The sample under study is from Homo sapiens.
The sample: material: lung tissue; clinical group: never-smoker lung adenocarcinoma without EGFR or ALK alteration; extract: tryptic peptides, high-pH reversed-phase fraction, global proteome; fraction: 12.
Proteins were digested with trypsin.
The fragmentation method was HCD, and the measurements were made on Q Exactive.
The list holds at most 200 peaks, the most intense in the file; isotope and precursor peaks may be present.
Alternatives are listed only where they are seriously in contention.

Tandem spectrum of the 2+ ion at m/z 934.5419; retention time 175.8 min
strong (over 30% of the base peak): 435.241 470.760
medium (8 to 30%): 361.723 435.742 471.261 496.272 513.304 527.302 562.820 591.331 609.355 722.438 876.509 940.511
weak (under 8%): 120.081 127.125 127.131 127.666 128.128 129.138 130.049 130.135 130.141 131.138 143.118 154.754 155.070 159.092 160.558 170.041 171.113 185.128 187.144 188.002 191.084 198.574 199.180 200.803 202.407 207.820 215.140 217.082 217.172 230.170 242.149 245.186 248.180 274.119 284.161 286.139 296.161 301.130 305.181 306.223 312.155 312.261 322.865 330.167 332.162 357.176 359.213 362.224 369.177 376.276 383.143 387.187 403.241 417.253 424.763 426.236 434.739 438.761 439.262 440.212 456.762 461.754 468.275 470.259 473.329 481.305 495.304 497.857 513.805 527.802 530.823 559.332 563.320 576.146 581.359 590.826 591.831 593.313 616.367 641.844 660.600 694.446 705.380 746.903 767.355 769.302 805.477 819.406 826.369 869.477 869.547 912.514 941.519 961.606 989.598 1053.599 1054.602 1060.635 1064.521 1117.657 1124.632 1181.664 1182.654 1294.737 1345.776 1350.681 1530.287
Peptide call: (+229.16)-EHLLM(+15.99)ALAGIDTLLI
How sure: confident, 99%
Not ruled out: n/a
Modified residues: a TMT 6/10/11-plex tag on the N-terminus and oxidation on M5
Formula: C82[13C]4H147N18[15N]O24S
Calculated monoisotopic mass: 1867.0692 Da
Precursor error: +0.0 ppm
Matched intensity: 42%
Cleavages seen: 12 of 14
From protein: Basement membrane-specific heparan sulfate proteoglycan core protein (HSPG2, P98160)
Protein positions: 1075-1089
Neutral mass: 1867.069 Da
Specificity: one end was not made by the enzyme
Residues the ladder does not order: T12-L13
Ion assignments: reporter ion at 127.125, reporter ion at 127.131, reporter ion at 128.128, reporter ion at 129.138, reporter ion at 130.135, reporter ion at 130.141, reporter ion at 131.138, tag ion at 230.170, int(LAG) at 242.149, y2 at 245.186, int(GID) at 286.139, int(IDT-H2O) at 312.155, int(IDT) at 330.167, int(LM(+15.99)A) at 332.162, int(AGID) at 357.176, b1 at 359.213, int(GIDT) at 387.187, a2 at 468.275, b2 at 496.272, b7++ at 527.302, b7++ 13C at 527.802, b8++ at 562.820, b8++ 13C at 563.320, a3 at 581.359, b9++ at 591.331, b9++ 13C at 591.831, b3 at 609.355, a4 at 694.446, b11++ at 705.380, b4 at 722.438, b12-H2O++ at 746.903, b5-CH4SO at 805.477, b5 at 869.477, b6-CH4SO at 876.509, a6 at 912.514, b6 at 940.511, b6 13C at 941.519, b7-CH4SO at 989.598, b7 at 1053.599, b7 13C at 1054.602, b8-CH4SO at 1060.635, b9-CH4SO at 1117.657, b8 at 1124.632, b9 at 1181.664, b10 at 1294.737, b11-CH4SO at 1345.776